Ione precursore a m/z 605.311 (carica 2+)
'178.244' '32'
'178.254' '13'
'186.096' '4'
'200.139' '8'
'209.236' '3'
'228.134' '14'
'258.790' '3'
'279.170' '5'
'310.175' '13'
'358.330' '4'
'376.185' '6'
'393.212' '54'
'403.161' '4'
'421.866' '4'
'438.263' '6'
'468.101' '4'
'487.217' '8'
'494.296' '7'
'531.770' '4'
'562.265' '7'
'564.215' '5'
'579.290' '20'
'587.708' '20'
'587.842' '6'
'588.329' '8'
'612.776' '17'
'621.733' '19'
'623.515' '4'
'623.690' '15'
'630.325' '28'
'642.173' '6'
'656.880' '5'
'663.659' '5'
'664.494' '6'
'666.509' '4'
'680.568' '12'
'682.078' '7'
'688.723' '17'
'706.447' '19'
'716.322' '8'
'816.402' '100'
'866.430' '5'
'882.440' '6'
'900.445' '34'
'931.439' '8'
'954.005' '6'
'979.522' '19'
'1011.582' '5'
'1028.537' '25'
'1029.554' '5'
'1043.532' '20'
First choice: TELDAWLAKY (very likely)
Mods: none | Elemental formula: C57H84N12O17 | Calculated mass: 1208.6077 Da | Explained intensity: 18% | Cleavages seen: 5 of 9 | Protein match: UPF0696 protein C11orf68 (C11orf68, Q9H3H3) | Position in protein: 89-98
Marked peaks:
'178.244' '32' "?"
'178.254' '13' "?"
'186.096' '4' "?"
'200.139' '8' "?"
'209.236' '3' "?"
'228.134' '14' "?"
'258.790' '3' "?"
'279.170' '5' "?"
'310.175' '13' "y2"
'358.330' '4' "?"
'376.185' '6' "?"
'393.212' '54' "?"
'403.161' '4' "?"
'421.866' '4' "?"
'438.263' '6' "?"
'468.101' '4' "?"
'487.217' '8' "?"
'494.296' '7' "y4"
'531.770' '4' "?"
'562.265' '7' "?"
'564.215' '5' "?"
'579.290' '20' "?"
'587.708' '20' "?"
'587.842' '6' "?"
'588.329' '8' "?"
'612.776' '17' "?"
'621.733' '19' "?"
'623.515' '4' "?"
'623.690' '15' "?"
'630.325' '28' "?"
'642.173' '6' "?"
'656.880' '5' "?"
'663.659' '5' "?"
'664.494' '6' "?"
'666.509' '4' "?"
'680.568' '12' "?"
'682.078' '7' "?"
'688.723' '17' "?"
'706.447' '19' "?"
'716.322' '8' "b6"
'816.402' '100' "?"
'866.430' '5' "y7"
'882.440' '6' "b8-H2O"
'900.445' '34' "b8"
'931.439' '8' "?"
'954.005' '6' "?"
'979.522' '19' "y8"
'1011.582' '5' "?"
'1028.537' '25' "b9"
'1029.554' '5' "?"
'1043.532' '20' "?"

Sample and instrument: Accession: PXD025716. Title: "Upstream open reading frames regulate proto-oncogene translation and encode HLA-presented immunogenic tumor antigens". Sample origin: Homo sapiens. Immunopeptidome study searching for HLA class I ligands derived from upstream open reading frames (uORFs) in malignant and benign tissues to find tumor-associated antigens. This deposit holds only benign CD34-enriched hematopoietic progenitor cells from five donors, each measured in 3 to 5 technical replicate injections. Conditions of this sample: material: CD34-enriched hematopoietic progenitor cells from mobilized blood; clinical group: benign (no hematological malignancy); extract: HLA class I peptides (W6/32 immunoaffinity); method: nano-LC-MS/MS, Orbitrap Fusion Lumos, CID, positive. These are peptides measured without any protease digest. Fragmented by CID.